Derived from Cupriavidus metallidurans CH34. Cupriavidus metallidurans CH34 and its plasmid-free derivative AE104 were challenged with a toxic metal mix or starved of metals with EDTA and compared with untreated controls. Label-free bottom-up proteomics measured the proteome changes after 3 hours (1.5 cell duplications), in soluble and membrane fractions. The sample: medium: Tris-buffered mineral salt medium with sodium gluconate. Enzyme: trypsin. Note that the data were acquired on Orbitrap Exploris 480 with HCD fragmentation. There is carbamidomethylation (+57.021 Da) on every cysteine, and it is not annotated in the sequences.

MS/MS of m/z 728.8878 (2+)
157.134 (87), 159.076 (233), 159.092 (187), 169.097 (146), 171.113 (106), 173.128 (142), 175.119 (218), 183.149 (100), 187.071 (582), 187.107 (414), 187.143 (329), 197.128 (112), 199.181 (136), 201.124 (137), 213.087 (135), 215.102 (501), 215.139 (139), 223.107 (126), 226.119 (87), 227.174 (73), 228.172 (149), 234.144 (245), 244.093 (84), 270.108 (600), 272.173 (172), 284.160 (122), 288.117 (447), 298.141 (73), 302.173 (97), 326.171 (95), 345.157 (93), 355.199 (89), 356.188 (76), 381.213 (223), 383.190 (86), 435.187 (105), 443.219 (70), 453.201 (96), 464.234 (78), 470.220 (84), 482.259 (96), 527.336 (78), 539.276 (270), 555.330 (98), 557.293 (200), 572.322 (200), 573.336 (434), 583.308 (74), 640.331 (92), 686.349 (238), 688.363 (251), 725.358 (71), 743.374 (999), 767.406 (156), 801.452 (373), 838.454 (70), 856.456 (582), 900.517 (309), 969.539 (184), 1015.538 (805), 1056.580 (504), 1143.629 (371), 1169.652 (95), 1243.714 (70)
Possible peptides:
- GETLSLIGFGTFSK (confidence 99%)
PTMs: none
Formula: C67H105N15O21
Explained intensity: 51%
Bonds covered: 11 of 13
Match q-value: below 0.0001
Precursor neutral mass: 1455.761 Da
Order not shown by the fragments: G1-E2, S13-K14
Peak identities: 159.076 a2, 171.113 int(IG), 173.128 int(LS-CO), 187.071 b2, 187.143 int(TL-CO), 197.128 int(TL-H2O), 199.181 int(LI-CO), 201.124 int(LS), 215.139 int(TL), 227.174 int(LI), 234.144 y2, 270.108 b3-H2O, 284.160 int(TLS-H2O), 288.117 b3, 302.173 int(TLS), 381.213 y3, 383.190 b4-H2O, 470.220 b5-H2O, 482.259 y4, 539.276 y5, 583.308 b6-H2O, 686.349 y6, 725.358 y7-H2O, 743.374 y7, 856.456 y8, 969.539 y9, 1056.580 y10, 1169.652 y11